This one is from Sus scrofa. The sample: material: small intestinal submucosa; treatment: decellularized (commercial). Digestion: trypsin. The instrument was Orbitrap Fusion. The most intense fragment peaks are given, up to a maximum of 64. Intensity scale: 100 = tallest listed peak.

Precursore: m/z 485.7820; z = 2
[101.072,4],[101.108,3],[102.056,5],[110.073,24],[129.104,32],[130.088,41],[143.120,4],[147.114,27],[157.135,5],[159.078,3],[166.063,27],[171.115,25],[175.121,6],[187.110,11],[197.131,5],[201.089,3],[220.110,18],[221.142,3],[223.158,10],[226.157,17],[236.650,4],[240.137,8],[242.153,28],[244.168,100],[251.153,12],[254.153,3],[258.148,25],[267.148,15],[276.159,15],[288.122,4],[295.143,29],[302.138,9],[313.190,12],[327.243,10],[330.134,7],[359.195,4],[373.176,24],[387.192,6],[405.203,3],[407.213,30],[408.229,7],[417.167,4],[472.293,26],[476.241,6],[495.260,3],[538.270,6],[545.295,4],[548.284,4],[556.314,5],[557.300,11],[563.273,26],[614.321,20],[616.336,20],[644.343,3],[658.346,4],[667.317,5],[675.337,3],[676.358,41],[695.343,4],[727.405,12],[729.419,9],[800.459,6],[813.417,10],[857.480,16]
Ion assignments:
- y1+ +K, 147.114
- y2+ +P, 244.168
- y3+ +D, 359.195
- y4+ +K[Carboxymethyl], 545.295
- y5+ +A, 616.336
- y6+ +I, 729.419
- y7+ +A, 800.459
- y8+ +G, 857.480
- b2+ +LG, 171.115
- b3+ +A, 242.153
- b7+, 727.405
- y1-H2O+, 129.104
- y1-NH3+, 130.088
- y2-H2O+, 226.157
- a2+, 143.120
- int(GAIA), 313.190
- int(AK[Carboxymethyl]D), 373.176
- Imm-K, 101.108
Possible peptides:
1) LGAIAK[Carboxymethyl]DPK (0.75)
Precursor neutral mass: 969.549 Da